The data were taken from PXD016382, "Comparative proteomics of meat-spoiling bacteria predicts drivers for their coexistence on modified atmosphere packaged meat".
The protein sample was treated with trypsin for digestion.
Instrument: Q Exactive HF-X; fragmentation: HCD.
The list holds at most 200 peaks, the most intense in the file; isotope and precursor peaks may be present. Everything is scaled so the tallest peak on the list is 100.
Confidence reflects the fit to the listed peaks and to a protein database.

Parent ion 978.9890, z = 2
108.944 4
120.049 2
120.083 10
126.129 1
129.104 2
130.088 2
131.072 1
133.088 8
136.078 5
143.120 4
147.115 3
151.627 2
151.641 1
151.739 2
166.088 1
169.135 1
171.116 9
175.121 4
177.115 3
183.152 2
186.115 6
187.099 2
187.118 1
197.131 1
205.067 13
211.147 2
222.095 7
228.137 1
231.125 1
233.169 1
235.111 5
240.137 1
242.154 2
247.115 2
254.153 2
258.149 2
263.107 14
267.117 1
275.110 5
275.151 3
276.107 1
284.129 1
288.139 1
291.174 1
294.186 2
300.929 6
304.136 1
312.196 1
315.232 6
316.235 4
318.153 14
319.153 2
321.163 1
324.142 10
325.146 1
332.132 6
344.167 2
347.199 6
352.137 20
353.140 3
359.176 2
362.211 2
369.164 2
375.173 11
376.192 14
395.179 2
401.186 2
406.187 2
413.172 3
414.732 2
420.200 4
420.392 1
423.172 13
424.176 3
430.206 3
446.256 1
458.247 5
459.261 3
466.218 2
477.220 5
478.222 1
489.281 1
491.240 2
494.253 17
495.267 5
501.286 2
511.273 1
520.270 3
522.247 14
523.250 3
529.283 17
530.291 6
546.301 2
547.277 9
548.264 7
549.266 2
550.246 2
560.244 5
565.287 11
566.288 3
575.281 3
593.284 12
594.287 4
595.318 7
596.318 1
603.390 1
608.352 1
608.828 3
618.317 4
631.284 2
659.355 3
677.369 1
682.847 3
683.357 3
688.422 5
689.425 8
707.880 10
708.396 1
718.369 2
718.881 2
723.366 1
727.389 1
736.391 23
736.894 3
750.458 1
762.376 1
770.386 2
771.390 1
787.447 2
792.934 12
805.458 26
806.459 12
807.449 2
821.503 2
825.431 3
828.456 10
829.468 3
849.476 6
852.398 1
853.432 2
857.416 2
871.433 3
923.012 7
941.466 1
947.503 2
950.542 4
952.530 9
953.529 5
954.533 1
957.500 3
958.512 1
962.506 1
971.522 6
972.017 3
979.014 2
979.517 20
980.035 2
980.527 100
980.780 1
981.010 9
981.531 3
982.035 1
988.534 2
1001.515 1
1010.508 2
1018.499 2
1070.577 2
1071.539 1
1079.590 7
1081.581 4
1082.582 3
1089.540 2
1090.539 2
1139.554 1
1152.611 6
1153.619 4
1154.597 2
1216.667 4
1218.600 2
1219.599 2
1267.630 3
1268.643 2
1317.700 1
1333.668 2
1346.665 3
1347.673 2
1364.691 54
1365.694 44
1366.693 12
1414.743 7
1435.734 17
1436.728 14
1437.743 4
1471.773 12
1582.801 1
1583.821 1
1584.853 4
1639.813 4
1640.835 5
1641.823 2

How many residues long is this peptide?
Its length is 18 residues.

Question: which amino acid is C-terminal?
Lysine (K)

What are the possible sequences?
1. AVM[+15.9949]GFAPDAEFPLTFAEK | 0.99

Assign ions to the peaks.
120.083: imm(F), 129.104: y1-H2O+, 130.088: y1-NH3+, 143.120: a2+, 147.115: y1+, 171.116: b2+, 254.153: b3-CH4SO+, 258.149: y2-H2O+, 284.129: internal APD, 294.186: internal PLT-H2O, 304.136: internal VM[+15.9949]G, 312.196: internal PLT, 318.153: b3+, 319.153: b3+ isotope, 347.199: y3+, 352.137: internal M[+15.9949]GF, 353.140: internal M[+15.9949]GF isotope, 362.211: internal LTF, 375.173: b4+, 413.172: internal PDAE, 458.247: b5-CH4SO+, 494.253: a5+, 522.247: b5+, 523.250: b5+ isotope, 529.283: b6-CH4SO+, 530.291: b6-CH4SO+ isotope, 560.244: internal PDAEF, 565.287: a6+, 566.288: a6+ isotope, 575.281: b6-H2O+, 593.284: b6+, 594.287: b6+ isotope, 595.318: y5+, 596.318: y5+ isotope, 682.847: y12++, 708.396: y6+, 718.369: y13++, 787.447: y7-H2O+, 805.458: y7+, 806.459: y7+ isotope, 952.530: y8+, 953.529: y8+ isotope, 954.533: y8+ 2nd isotope, 1081.581: y9+, 1082.582: y9+ isotope, 1152.611: y10+, 1153.619: y10+ isotope, 1267.630: y11+, 1268.643: y11+ isotope, 1346.665: y12-H2O+, 1347.673: y12-H2O+ isotope, 1364.691: y12+, 1365.694: y12+ isotope, 1366.693: y12+ 2nd isotope, 1435.734: y13+, 1436.728: y13+ isotope, 1437.743: y13+ 2nd isotope, 1582.801: y14+, 1639.813: y15+
Probably mixed in: DFIQANYTEYTGDDSFLEPIAPSTDK [z=3] - 263.107: b2+, 376.192: b3+, 547.277: y5+, 618.317: y6+, 828.456: y8+, 852.398: b7+, 957.500: y9+